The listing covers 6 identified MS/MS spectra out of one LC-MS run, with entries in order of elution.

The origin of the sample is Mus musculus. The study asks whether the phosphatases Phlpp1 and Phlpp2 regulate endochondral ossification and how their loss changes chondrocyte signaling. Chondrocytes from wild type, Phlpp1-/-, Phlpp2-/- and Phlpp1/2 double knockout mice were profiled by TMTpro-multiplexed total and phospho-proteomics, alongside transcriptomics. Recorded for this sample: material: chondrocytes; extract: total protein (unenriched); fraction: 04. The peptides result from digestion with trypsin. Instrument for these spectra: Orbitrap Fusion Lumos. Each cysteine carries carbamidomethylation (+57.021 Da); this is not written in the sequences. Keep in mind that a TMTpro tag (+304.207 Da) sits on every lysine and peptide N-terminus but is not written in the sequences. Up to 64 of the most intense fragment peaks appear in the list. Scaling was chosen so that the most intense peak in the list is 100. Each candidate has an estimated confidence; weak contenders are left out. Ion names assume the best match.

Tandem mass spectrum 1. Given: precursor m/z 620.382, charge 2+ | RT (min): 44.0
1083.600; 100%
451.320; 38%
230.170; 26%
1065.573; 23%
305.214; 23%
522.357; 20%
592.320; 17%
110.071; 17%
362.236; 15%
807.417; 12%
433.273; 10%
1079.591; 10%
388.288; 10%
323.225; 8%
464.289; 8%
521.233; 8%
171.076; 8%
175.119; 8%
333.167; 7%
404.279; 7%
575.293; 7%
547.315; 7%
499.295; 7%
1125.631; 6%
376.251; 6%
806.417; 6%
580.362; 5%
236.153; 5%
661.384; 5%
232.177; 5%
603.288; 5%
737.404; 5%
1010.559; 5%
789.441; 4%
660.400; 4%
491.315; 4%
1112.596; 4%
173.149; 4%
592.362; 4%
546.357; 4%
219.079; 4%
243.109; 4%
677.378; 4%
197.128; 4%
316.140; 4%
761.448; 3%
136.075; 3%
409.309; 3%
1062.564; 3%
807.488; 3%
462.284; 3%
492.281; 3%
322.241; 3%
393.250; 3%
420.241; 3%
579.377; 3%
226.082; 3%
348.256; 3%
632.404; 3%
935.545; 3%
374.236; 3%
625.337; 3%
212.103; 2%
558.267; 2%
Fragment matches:
y1: 451.320
y2: 522.357
y3: 579.377
y5: 807.488
b1: 362.236
b2: 433.273
b3: 546.357
b4: 661.384
b6: 789.441
y4-NH3: 677.378
a6: 761.448
whole tag: 305.214
Possible identities:
  GALDGAK - almost certain, 99%
Molecular formula: C42[13C]14H96N10[15N]4O16
Bonds covered: 6 of 6
Species: Mus musculus

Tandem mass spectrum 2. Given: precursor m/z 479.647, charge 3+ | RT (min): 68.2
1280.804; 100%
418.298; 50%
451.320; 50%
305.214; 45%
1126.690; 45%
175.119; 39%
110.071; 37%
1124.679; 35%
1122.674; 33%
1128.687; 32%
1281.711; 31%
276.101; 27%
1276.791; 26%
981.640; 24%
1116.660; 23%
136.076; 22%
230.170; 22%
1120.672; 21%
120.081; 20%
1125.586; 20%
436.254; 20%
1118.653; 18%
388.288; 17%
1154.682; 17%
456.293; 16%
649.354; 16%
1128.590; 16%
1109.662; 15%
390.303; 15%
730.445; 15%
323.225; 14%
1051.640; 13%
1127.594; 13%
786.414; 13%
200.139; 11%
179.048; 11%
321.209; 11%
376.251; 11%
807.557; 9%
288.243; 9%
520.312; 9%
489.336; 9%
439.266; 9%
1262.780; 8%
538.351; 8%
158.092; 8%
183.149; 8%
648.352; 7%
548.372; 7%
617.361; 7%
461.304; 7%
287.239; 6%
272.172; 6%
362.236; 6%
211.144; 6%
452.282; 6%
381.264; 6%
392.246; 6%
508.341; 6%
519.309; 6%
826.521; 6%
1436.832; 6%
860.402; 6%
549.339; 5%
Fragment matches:
y1: 175.119
y4: 456.293
b1: 436.254
b2: 549.339
b3: 981.640
y1-NH3: 158.092
y4-NH3: 439.266
whole tag: 305.214
Possible identities:
  MLKPLAR - highly likely, 90%
Molecular formula: C53[13C]14H119N13[15N]4O14S
Bonds covered: 4 of 6

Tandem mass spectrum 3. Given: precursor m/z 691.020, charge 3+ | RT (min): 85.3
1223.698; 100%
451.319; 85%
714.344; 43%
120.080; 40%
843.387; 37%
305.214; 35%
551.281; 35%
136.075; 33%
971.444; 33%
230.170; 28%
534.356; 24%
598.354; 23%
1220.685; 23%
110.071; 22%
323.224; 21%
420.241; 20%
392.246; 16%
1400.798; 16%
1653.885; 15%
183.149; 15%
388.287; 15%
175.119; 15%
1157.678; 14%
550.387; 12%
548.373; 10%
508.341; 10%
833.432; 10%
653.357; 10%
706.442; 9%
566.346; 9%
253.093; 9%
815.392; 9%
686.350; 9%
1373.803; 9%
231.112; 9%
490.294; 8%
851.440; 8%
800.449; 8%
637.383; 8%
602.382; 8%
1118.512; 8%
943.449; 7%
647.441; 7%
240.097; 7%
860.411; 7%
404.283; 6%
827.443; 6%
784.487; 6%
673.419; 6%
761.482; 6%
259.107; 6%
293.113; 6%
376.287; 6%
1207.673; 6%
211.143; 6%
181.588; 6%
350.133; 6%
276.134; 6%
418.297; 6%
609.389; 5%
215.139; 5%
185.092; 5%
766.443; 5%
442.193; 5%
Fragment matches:
y1: 451.319
y2: 598.354
b1: 420.241
b2: 551.281
b3: 714.344
b4: 843.387
b5: 971.444
b6: 1118.512
y2-CH4SO: 534.356
y3-CH4SO: 647.441
y4-CH4SO: 761.482
a1: 392.246
a3: 686.350
a4: 815.392
a5: 943.449
imm(F): 120.080
imm(Y): 136.075
whole tag: 305.214
Possible identities:
  DMYEQFQNIM[Oxidation]K - almost certain, 99%
Molecular formula: C79[13C]14H145N17[15N]4O27S2
Bonds covered: 8 of 10

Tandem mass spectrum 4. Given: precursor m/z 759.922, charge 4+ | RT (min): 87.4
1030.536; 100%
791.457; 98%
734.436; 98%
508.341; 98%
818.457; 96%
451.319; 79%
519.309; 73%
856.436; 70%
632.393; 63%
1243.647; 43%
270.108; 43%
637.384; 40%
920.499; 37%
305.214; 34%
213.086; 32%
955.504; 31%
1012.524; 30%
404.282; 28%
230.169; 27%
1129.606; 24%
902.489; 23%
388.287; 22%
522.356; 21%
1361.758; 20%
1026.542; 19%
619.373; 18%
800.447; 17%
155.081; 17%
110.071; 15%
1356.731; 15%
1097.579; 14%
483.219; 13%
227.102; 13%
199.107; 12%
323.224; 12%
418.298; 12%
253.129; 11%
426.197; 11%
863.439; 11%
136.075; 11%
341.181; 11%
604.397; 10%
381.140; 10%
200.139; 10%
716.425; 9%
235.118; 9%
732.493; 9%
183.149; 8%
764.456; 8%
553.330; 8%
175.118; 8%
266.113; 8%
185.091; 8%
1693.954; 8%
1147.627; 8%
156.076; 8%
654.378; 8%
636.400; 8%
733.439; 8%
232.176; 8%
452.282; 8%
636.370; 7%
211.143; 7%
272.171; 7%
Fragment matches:
y1: 451.319
y2: 522.356
y3: 636.400
y4: 764.456
b1: 452.282
b2: 553.330
b3: 654.378
b5: 856.436
b6: 955.504
b7: 1026.542
b8: 1097.579
y3-NH3: 619.373
b3-H2O: 636.370
whole tag: 305.214
Possible identities:
  FTTSDVAAIETDKEGVQNAK - almost certain, 99%
Molecular formula: C114[13C]21H221N27[15N]6O44
Bonds covered: 11 of 19
Species: Mus musculus

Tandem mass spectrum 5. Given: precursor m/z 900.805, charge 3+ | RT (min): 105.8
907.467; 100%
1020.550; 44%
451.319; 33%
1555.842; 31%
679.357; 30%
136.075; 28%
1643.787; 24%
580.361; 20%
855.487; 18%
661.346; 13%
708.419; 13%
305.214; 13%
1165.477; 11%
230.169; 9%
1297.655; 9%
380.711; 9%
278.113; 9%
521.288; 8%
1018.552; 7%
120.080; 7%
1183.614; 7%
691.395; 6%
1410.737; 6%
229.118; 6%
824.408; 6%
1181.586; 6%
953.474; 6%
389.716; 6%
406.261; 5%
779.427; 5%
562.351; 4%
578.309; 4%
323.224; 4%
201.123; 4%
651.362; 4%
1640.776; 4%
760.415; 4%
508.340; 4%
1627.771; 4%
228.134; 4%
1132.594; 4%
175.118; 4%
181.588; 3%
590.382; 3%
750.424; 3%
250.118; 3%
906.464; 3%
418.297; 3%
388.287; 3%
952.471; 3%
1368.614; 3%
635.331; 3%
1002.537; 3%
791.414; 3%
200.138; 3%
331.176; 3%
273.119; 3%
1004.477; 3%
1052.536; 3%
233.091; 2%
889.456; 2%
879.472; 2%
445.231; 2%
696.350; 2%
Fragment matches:
y1: 451.319
y2: 580.361
y3: 708.419
y4: 855.487
y5: 1018.552
y6: 1132.594
b1: 406.261
b2: 521.288
b3: 578.309
b4: 679.357
b6: 907.467
b7: 1020.550
b8: 1183.614
b9: 1297.655
b10: 1410.737
y2-H2O: 562.351
y3-NH3: 691.395
y13-NH3²⁺: 953.474
b4-H2O: 661.346
b5-H2O: 760.415
b6-H2O: 889.456
b7-H2O: 1002.537
a4: 651.362
a6: 879.472
internal-NL-CO: 200.138
internal-TV: 201.123
internal-NL: 228.134
internal-VE: 229.118
internal-YN-CO: 250.118
internal-SAN: 273.119
internal-YN: 278.113
imm(F): 120.080
imm(Y): 136.075
whole tag: 305.214
Possible identities:
  TDGTVEIYNLSANYFQEK - almost certain, 99%
Molecular formula: C109[13C]14H188N24[15N]4O39
Bonds covered: 15 of 17
Species: Mus musculus

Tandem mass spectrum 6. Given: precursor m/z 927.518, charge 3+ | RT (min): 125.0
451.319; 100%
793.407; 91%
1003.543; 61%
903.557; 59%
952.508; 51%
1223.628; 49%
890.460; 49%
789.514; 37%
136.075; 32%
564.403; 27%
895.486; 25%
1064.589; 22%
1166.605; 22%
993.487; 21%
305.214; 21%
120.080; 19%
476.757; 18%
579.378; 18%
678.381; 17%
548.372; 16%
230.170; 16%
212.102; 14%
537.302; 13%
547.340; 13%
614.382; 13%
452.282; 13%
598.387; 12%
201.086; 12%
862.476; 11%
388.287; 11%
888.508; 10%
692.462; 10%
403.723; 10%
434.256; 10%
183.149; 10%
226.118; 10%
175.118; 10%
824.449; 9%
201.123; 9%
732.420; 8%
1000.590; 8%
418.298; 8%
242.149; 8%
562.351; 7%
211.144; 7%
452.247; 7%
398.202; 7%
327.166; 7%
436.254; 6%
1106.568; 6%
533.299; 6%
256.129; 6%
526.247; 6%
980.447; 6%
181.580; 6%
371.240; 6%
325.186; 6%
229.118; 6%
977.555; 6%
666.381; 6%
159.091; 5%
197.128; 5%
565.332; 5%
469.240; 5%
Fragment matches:
y1: 451.319
y2: 579.378
y3: 692.462
y5: 903.557
y5²⁺: 452.282
b1: 434.256
b2: 547.340
b3: 678.381
b4: 793.407
b5: 890.460
b6: 1003.543
b7: 1166.605
b8: 1223.628
y2-NH3: 562.351
internal-PL-CO: 183.149
internal-AE: 201.086
internal-EV-CO: 201.123
internal-PL: 211.144
internal-PN: 212.102
internal-EV: 229.118
internal-IQ: 242.149
internal-IPN: 325.186
imm(Y): 136.075
whole tag: 305.214
Possible identities:
  EIMDPLYGIAEVEIPNIQK - almost certain, 99%
Molecular formula: C114[13C]14H208N24[15N]4O37S
Bonds covered: 12 of 18
Species: Mus musculus